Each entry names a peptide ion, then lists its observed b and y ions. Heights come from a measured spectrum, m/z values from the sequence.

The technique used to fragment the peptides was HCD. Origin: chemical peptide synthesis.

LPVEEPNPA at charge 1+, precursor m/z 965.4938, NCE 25
187.11=228 y2
211.14=40 b2
301.15=45 y3
310.21=35 b3
398.20=806 y4
439.26=102 b4
527.25=104 y5
568.30=999 b5
656.29=81 y6
665.35=80 b6
755.36=20 y7
779.39=644 b7
852.41=124 y8
876.45=56 b8

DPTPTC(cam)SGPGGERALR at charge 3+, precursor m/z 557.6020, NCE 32
175.12=37 y1
213.09=92 b2
258.17=4 y4 2+
288.20=3 y2
314.13=117 b3
351.21=2 y6 2+
359.24=6 y3
379.72=2 y7 2+
411.19=2 b4
428.24=16 y8 2+
456.75=49 y9 2+
500.27=102 y10 2+
515.34=8 y4
580.29=160 y11 2+
630.81=176 y12 2+
679.34=999 y13 2+
729.86=144 y14 2+
778.39=6 y15 2+
912.50=2 y9

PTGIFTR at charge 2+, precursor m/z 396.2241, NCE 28
175.12=148 y1
199.11=194 b2
256.13=73 b3
423.24=203 y3
536.32=63 y4
593.34=924 y5
694.39=999 y6

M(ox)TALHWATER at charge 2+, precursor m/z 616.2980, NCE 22
175.12=277 y1
249.09=514 b2
320.13=321 b3
405.21=376 y3
433.21=345 b4
476.25=416 y4
570.27=566 b5
662.33=703 y5
756.35=235 b6
799.38=999 y6
912.47=335 y7
1057.48=190 b9

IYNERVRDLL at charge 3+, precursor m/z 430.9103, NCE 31
132.10=79 y1
245.19=261 y2
386.25=34 y6 2+
450.77=19 y7 2+
507.79=246 y8 2+
523.77=29 b8 2+
580.31=30 b9 2+
589.32=999 y9 2+
615.38=19 y5

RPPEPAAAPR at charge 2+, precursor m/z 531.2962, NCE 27
175.12=120 y1
254.16=163 b2
272.17=73 y2
453.25=521 y9 2+
480.26=438 b4
582.34=466 y6
719.38=71 b7
790.42=473 b8
808.43=227 y8
887.47=113 b9
905.48=999 y9

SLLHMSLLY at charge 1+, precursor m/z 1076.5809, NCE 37
182.08=21 y1
201.12=333 b2
295.17=36 y2
314.21=105 b3
451.27=999 b4
495.28=22 y4
582.31=508 b5
669.34=350 b6
763.38=31 y6
782.42=36 b7

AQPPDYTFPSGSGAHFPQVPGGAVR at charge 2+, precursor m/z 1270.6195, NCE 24
175.12=22 y1
200.10=29 b2
297.16=8 b3
556.32=173 y6
655.39=14 y7
672.30=14 b6
773.35=22 b7
810.92=10 y17 2+
880.50=195 y9
884.45=12 y18 2+
920.41=84 b8
934.97=14 y19 2+
1016.51=142 y20 2+
1027.57=61 y10
1074.02=8 y21 2+
1122.55=9 y22 2+
1161.52=4 b11
1164.63=27 y11
1171.07=999 y23 2+
1235.10=8 y24 2+
1292.69=15 y13
1376.61=14 b14
1379.72=11 y14
1436.74=10 y15
1513.67=30 b15
1620.82=83 y17
1660.74=61 b16
1767.89=17 y18
1984.92=32 b19

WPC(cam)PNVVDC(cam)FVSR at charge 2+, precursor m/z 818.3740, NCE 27
175.12=86 y1
262.15=46 y2
284.14=101 b2
444.17=382 b3
596.79=134 y10 2+
668.32=244 y5
676.81=463 y11 2+
725.33=639 y12 2+
754.33=43 b6
783.35=122 y6
882.41=262 y7
968.43=108 b8
981.48=25 y8
1095.53=75 y9
1192.58=999 y10
1352.61=345 y11
1449.66=150 y12

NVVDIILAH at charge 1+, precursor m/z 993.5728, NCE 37
156.08=655 y1
214.12=952 b2
227.11=374 y2
313.19=299 b3
340.20=185 y3
428.21=999 b4
453.28=75 y4
541.30=325 b5
566.37=14 y5
654.38=67 b6
681.39=6 y6
767.47=6 b7
780.46=3 y7

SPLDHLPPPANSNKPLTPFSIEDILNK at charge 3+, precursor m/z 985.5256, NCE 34
147.11=116 y1
185.09=107 b2
244.17=29 y4 2+
261.16=335 y2
298.18=58 b3
374.24=216 y3
413.20=142 b4
429.23=72 b8 2+
477.76=27 b9 2+
487.32=143 y4
513.27=33 b10 2+
550.26=565 b5
570.30=34 b11 2+
588.32=37 y10 2+
602.35=96 y5
663.35=999 b6
731.39=127 y6
760.40=135 b7
844.48=36 y7
857.45=78 b8
890.47=70 b17 2+
931.51=67 y8
1025.54=47 b10
1049.56=65 y19 2+
1078.58=49 y9
1098.09=127 y20 2+
1146.62=248 y21 2+
1175.63=284 y10
1234.63=45 b23 2+
1276.68=66 y11
1340.66=47 b13
1486.82=275 y13

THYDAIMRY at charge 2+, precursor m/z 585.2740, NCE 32
182.08=19 y1
239.11=999 b2
338.18=24 y2
402.18=144 b3
469.22=53 y3
494.74=23 b8 2+
517.20=40 b4
534.75=392 y8 2+
582.31=52 y4
588.24=27 b5
653.34=399 y5
701.33=17 b6
768.37=565 y6
832.37=3 b7
931.43=974 y7
1068.49=9 y8